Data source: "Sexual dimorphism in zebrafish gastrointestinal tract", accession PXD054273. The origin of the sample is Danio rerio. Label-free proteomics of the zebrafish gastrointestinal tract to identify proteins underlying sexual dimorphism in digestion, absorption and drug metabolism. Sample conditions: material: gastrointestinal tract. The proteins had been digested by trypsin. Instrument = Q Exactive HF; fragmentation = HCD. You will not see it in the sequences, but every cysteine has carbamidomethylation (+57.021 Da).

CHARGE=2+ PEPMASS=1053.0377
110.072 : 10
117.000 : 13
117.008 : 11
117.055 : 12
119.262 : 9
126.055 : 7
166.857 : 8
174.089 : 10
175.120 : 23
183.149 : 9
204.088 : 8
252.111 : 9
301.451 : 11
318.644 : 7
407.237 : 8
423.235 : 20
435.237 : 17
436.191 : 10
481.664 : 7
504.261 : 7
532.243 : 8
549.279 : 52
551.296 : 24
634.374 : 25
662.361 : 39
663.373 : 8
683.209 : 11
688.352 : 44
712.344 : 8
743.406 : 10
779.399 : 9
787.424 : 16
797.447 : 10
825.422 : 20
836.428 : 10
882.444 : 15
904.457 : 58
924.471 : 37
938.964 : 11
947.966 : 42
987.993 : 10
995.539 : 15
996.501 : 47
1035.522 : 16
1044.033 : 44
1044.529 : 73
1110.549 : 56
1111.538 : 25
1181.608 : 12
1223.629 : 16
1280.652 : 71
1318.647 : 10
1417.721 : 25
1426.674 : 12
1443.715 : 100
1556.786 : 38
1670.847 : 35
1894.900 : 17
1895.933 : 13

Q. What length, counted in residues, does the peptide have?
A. 18 amino acid residues.

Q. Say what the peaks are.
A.
175.120: y1
423.235: y3
551.296: y4
688.352: y5
787.424: y6
924.471: y7
1110.549: y9
1223.629: y10
1280.652: y11
1443.715: y12
1556.786: y13
1670.847: y14
904.457: y15(2+)
1894.900: y16
947.966: y16(2+)
996.501: y17(2+)
435.237: b4
549.279: b5
662.361: b6
825.422: b7
882.444: b8
995.539: b9
1181.608: b11
1318.647: b12
1417.721: b13
1426.674: y12-NH3
938.964: y16-H2O(2+)
987.993: y17-NH3(2+)
532.243: b5-NH3
1035.522: b10-NH3
183.149: a2
1044.033: prec-H2O(2+)
1044.529: prec-NH3(2+)
252.111: int(HN)
436.191: int(PSHN)
712.344: int(PSHNIY)
110.072: imm(H)

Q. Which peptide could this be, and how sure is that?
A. LPSHNIYGLGEHVHQTFR
Confidence: confident

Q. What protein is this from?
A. Sucrase-isomaltase, intestinal (si, A0AC58HWA7), residues 221 to 238.

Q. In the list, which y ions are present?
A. y1, y3, y4, y5, y6, y7, y9, y10, y11, y12, y13, y14, y15, y16 and y17.

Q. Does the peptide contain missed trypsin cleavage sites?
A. There are none.